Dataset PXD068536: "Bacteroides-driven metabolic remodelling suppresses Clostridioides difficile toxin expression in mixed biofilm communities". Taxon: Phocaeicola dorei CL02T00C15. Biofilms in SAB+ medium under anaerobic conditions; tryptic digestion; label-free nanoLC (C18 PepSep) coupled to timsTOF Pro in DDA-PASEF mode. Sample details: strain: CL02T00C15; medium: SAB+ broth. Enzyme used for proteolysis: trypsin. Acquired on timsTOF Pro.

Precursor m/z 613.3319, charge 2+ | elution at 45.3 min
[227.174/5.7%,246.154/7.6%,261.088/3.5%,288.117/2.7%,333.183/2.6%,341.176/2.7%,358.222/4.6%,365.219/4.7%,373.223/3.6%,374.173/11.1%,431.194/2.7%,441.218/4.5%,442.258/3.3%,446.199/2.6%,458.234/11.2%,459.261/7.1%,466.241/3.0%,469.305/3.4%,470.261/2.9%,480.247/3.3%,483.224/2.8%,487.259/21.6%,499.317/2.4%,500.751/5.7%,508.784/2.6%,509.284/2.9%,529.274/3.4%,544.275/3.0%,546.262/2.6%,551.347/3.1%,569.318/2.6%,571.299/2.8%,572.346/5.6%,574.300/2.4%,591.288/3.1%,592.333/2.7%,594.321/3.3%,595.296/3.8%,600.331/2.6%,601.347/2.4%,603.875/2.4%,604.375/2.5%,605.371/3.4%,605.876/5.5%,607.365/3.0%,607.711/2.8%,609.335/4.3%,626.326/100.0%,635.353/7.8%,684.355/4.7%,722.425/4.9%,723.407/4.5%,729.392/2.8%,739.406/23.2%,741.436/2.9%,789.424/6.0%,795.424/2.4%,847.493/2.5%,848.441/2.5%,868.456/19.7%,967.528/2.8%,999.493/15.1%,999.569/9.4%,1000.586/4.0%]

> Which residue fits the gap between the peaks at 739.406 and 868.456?
Between the peaks lies a gap of 129.050, matching glutamate (E), for which the residue mass is 129.043.

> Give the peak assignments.
246.154 → y2+
458.234 → y4+
529.274 → y5+
626.326 → y6+
739.406 → y7+
868.456 → y8+
999.493 → y9+
227.174 → b2+
358.222 → b3+
487.259 → b4+
600.331 → b5+
459.261 → a4+
572.346 → a5+
261.088 → int. ME
374.173 → int. LME

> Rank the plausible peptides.
LLMELPAPDAR - 99%

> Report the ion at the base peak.
The identity of the m/z 626.326 peak is y6+: the last 6 residues (PAPDAR), charge 1+.